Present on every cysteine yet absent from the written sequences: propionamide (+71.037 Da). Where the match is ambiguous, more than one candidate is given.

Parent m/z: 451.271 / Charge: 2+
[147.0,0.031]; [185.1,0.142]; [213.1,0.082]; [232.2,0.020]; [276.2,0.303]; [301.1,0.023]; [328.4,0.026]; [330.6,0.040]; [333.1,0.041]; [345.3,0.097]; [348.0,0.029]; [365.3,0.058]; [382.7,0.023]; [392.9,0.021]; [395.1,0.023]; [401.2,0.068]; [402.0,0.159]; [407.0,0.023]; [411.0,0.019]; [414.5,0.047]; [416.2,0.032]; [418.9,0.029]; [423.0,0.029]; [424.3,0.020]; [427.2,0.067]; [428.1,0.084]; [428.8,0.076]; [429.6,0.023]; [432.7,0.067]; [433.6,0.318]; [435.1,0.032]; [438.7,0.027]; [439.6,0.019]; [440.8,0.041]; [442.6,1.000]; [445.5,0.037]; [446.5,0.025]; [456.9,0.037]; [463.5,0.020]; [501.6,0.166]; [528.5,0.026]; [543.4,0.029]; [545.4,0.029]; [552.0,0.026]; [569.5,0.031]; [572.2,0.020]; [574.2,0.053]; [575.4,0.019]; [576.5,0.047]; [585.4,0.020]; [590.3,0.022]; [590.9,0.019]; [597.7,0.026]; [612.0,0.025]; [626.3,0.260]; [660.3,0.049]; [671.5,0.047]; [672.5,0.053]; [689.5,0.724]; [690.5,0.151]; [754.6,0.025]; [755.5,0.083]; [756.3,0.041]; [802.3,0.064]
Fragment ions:
mz,ion
147.0,y1
276.2,y2
333.1,y3
574.2,y5
689.5,y6
345.3,y6(2+)
402.0,y7(2+)
213.1,b2
626.3,b6
755.5,b7
185.1,a2
428.1,y4-18 or a4
442.6,p-18(2+)
575.4,y5 13C
690.5,y6 13C
756.3,b7 13C
Candidates, best first:
1. VLDKIGEK	99%
Mods: none | Matched intensity: 62% | Backbone bonds with an ion: 6 of 7 | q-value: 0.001 | Organism: Eubacterium maltosivorans | Order taken from the database: K4-I5

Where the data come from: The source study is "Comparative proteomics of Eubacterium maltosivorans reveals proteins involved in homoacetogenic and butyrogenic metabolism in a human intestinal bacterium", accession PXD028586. The origin of the sample is Eubacterium maltosivorans. Eubacterium maltosivorans, a human intestinal acetogen, was grown on lactate plus acetate, on H2/CO2, or on glucose to find proteins involved in lactate use and in the Wood-Ljungdahl pathway. Cell proteomes from each growth condition (three biological replicates each) were compared. Conditions of this sample: material: cells; time: late exponential phase. Proteins were subjected to digestion with trypsin. Precursors were fragmented using CID; instrument: LTQ Orbitrap. Fragment m/z values are accurate only to about 0.5.